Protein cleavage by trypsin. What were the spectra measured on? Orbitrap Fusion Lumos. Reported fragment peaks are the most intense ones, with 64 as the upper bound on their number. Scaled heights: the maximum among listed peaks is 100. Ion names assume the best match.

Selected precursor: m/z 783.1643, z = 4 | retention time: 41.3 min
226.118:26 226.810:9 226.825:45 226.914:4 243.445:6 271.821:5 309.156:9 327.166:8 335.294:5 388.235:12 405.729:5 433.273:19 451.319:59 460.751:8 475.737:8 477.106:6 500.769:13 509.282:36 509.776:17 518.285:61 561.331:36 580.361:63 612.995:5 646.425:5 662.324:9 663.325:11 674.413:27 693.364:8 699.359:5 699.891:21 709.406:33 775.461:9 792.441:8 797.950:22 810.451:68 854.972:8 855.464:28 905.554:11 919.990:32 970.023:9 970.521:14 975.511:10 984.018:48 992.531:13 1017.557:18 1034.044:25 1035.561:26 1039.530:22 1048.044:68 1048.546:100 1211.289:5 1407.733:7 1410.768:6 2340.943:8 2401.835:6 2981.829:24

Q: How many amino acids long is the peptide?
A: 21 residues long.

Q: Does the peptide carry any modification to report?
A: Yes. The peptide carries the following: a TMTpro tag on the N-terminus, deamidation on N12 and a TMTpro tag on K21.

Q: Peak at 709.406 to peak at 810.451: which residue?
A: Delta = 101.045; match: threonine (T) (residue mass 101.048).

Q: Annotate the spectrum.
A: int. PQ = 226.118, int. PQT-H2O = 309.156, int. PQT = 327.166, y4++ = 405.729, b1 = 433.273, y1 = 451.319, y5-H2O++ = 460.751, y6-H2O++ = 509.282, y6-NH3++ = 509.776, y6++ = 518.285, b2 = 561.331, y2 = 580.361, a3 = 646.425, b3 = 674.413, int. PQRPVN[Deamidated] = 693.364, b9++ = 699.891, y3 = 709.406, b4 = 775.461, y4-H2O = 792.441, b11++ = 797.950, y4 = 810.451, b12++ = 855.464, b13++ = 919.990, b14++ = 984.018, b6 = 1017.557, y6 = 1035.561, b15-NH3++ = 1039.530, b15++ = 1048.044, b15++ M+1 = 1048.546

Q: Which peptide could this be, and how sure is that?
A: [TMTpro]-QQITQNPQRPVN[Deamidated]EQQPQTEEK[TMTpro] (prob. 0.95)

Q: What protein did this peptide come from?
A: Sec-independent protein translocase protein TatA (tatA, Q6MK41), residues 55 to 75.

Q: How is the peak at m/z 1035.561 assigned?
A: m/z 1035.561 is y6: the last 6 residues (PQTEEK), charge 1+.

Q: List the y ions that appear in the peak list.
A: y1, y2, y3, y4 and y6.